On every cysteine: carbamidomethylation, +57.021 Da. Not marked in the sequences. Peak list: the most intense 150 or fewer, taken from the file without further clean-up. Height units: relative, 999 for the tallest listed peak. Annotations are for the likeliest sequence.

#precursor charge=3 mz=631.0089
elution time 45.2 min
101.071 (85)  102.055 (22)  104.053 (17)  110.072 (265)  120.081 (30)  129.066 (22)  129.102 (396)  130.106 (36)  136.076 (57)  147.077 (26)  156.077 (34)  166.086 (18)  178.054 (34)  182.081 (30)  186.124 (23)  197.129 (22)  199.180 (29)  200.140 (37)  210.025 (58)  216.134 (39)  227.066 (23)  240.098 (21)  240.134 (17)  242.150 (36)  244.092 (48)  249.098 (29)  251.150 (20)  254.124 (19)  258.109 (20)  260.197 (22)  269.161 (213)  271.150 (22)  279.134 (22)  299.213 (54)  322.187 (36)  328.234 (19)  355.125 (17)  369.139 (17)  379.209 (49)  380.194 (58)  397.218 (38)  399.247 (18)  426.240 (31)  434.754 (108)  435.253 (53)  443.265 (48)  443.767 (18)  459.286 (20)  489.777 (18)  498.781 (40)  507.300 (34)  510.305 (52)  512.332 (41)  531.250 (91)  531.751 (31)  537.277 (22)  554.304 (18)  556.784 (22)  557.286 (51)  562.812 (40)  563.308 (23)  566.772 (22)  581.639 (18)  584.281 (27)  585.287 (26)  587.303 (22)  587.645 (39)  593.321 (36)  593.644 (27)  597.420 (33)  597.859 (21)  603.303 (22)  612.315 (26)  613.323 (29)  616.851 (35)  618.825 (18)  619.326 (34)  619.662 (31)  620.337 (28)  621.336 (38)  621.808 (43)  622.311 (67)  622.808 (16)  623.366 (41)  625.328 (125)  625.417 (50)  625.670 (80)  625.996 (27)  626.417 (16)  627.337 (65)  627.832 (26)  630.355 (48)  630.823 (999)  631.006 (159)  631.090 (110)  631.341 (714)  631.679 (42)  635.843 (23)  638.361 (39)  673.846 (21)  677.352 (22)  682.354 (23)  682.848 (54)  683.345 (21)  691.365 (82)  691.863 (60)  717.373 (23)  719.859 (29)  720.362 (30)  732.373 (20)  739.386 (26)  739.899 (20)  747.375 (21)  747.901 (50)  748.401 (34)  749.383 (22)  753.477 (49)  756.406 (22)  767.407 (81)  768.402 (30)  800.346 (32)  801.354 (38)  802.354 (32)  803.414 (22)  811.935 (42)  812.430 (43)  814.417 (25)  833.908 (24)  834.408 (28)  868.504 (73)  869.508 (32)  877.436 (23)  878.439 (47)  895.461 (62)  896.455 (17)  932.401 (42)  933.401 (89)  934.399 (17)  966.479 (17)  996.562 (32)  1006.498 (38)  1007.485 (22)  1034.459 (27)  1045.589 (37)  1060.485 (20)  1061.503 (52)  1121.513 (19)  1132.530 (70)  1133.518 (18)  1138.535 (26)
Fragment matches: 269.16 = y2 | 397.22 = y3 | 510.31 = y4 | 638.36 = y5 | 767.41 = y6 | 895.46 = y7 | 1138.54 = y9 | 271.15 = b2 | 399.25 = b3 | 512.33 = b4 | 625.42 = b5 | 753.48 = b6 | 868.50 = b7 | 434.75 = b7(2+) | 996.56 = b8 | 498.78 = b8(2+) | 562.81 = b9(2+) | 627.34 = b10(2+) | 691.37 = b11(2+) | 747.90 = b12(2+) | 811.94 = b13(2+) | 251.15 = y2-H2O | 379.21 = y3-H2O | 380.19 = y3-NH3 | 621.34 = y5-NH3 | 749.38 = y6-H2O | 877.44 = y7-H2O | 878.44 = y7-NH3 | 1006.50 = y8-NH3 | 1121.51 = y9-NH3 | 254.12 = b2-NH3 | 426.24 = b7-NH3(2+) | 489.78 = b8-H2O(2+) | 554.30 = b9-NH3(2+) | 618.83 = b10-NH3(2+) | 682.35 = b11-H2O(2+) | 682.85 = b11-NH3(2+) | 739.39 = b12-NH3(2+) | 803.41 = b13-NH3(2+) | 597.42 = a5 | 625.33 = precursor-NH3(3+) | 631.01 = precursor(3+) | 240.10 = internal QE-H2O | 242.15 = internal IQ | 244.09 = internal QD | 258.11 = internal QE | 101.07 = imm. Q | 102.06 = imm. E | 110.07 = imm. H | 435.25 = b7(2+) isotope | 626.42 = b5 isotope | 683.35 = b11-NH3(2+) isotope | 691.86 = b11(2+) isotope | 748.40 = b12(2+) isotope | 812.43 = b13(2+) isotope | 869.51 = b7 isotope
Potential peptides:
1) NRKLIQDQQEQIQHL	99%
Chemical formula: C80H135N27O26
Monoisotopic mass: 1890.0072 Da
Error: -1.2 ppm
Bond coverage: 12 of 14
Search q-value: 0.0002
Source protein: DNA repair protein RAD50 (RAD50, Q92878)
Residues: 849-863
Species: Homo sapiens
Precursor neutral mass: 1890.005 Da
Order not shown by the fragments: N1-R2, H14-L15

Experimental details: Species: Homo sapiens. Sample conditions: material: prefrontal cortex, sarkosyl-insoluble filament extract; clinical group: FTLD-TDP type C; extract: sarkosyl-insoluble, chymotrypsin digest; fraction: 3. Peptides were generated by digestion with chymotrypsin. Data were collected with HCD fragmentation on Q Exactive Plus.